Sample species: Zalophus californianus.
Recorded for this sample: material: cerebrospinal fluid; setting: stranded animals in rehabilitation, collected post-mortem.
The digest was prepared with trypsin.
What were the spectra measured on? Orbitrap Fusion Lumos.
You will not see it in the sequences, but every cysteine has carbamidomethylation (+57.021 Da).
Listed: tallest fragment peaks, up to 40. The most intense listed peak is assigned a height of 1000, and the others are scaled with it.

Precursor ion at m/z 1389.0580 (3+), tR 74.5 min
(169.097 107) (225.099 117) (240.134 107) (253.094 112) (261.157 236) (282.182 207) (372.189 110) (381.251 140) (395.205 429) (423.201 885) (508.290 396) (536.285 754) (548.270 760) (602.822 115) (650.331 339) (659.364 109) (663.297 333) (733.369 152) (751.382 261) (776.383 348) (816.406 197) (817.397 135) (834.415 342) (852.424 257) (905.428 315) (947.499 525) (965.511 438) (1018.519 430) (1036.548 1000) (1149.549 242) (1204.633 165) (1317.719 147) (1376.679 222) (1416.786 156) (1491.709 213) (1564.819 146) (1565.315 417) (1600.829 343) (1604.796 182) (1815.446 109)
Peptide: AVDHINTTIAPALVSSGLSVVEQEKLDNLMLELDGTENK isolated at M+1 - 70%; else AVDHINTTIAPALVSSGLSVVEQ(+0.98)EKLDNLMLELDGTENK - 15%
A deamidated peptide is hard to tell from a heavier isotope of the unmodified one.
Protein match: phosphopyruvate hydratase (ENO2, A0A6J2D4R7); Position in protein: 65-103
Peak labels (top candidate):
  1036.55 b10+
  423.20 b4+
  548.27 y5+
  536.29 b5+
  947.50 b9-H2O+
  965.51 b9+
  1018.52 y9+
  395.21 a4+
  1565.32 b30-NH3++
  508.29 a5+
  776.38 y7+
  834.42 b8-H2O+
  650.33 b6+
  663.30 y6+
  905.43 y8+
  751.38 b7+
  852.42 b8+
  1149.55 y10+
  261.16 y2+
  1376.68 y12+
  1491.71 y13+
  282.18 int IAP
  1604.80 y14+
  1204.63 b12+
  1416.79 b14+
  733.37 b7-H2O+
  1317.72 b13+
  1564.82 y29++
  381.25 int PALV
  225.10 int DH-CO
  602.82 b12++
  253.09 int DH
  372.19 y3-H2O+
  659.36 b13++
  169.10 int AP
  240.13 int APA